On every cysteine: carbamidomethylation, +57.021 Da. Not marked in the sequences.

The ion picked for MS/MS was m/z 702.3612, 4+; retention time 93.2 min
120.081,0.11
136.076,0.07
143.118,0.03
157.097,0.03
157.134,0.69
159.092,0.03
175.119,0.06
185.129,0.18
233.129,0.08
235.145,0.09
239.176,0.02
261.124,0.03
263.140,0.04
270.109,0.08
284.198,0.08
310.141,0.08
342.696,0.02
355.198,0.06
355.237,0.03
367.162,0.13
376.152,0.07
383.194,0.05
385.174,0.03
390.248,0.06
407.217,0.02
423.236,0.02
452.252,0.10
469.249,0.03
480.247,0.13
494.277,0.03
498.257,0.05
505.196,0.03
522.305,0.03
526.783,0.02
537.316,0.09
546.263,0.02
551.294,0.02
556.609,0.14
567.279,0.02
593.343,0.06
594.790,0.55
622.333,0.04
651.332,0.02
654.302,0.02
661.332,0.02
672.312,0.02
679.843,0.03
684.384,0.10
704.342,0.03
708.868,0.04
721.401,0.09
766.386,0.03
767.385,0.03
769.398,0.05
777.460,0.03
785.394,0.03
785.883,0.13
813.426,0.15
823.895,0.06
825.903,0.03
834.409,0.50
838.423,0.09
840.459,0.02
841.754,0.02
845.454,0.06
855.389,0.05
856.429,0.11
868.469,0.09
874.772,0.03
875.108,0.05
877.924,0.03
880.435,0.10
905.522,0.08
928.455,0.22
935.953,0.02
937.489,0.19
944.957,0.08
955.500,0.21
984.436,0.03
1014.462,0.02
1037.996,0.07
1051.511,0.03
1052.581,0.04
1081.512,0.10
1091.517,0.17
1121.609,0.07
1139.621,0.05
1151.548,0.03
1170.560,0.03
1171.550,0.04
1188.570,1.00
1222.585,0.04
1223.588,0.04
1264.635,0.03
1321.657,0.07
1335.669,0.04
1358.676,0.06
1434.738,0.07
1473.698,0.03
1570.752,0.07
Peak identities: 120.081 = imm F | 136.076 = imm Y | 157.134 = a2 | 175.119 = y1 | 185.129 = b2 | 233.129 = internal PY-CO | 261.124 = internal PY | 270.109 = internal PDG | 284.198 = b3 | 310.141 = internal PPD | 342.696 = y5^2 | 355.237 = b4 | 367.162 = internal PPDG | 376.152 = internal PYD | 383.194 = internal PDGL | 390.248 = y3 | 407.217 = y6^2 | 423.236 = internal ALTH | 480.247 = internal PPDGL | 505.196 = internal PYDE | 537.316 = y4 | 546.263 = y8^2 | 556.609 = y14^3 | 594.790 = y9^2 | 651.332 = y10^2 | 679.843 = y11^2 | 684.384 = y5 | 777.460 = b8 | 785.883 = y13^2 | 813.426 = y6 | 825.903 = y14-NH3^2 | 834.409 = y14^2 | 841.754 = y22^3 | 874.772 = y23^3 | 875.108 = y23^3 isotope | 877.924 = y15^2 | 905.522 = b9 | 928.455 = y7 | 1091.517 = y8 | 1121.609 = b11-H2O | 1139.621 = b11 | 1170.560 = y9-H2O | 1171.550 = y9-NH3 | 1188.570 = y9 | 1358.676 = y11 | 1473.698 = y12 | 1570.752 = y13
Peptide matches: {"AIVALTHAQFSPPDGLPYDEFFSKR": 0.99}
PTMs: none
Chemical formula: C131H192N32O37
Precursor error: +1.1 ppm
Backbone bonds with an ion: 19 of 24
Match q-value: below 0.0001
Taxon: Pisum sativum
Neutral mass: 2805.416 Da

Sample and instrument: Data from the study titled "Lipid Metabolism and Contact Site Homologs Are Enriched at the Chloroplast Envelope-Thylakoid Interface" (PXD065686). organism=Lathyrus oleraceus. The sample: material: chloroplast membrane fraction; extract: sucrose gradient membrane fraction, in-gel tryptic digest. The digestion used trypsin. Instrument = Orbitrap Eclipse.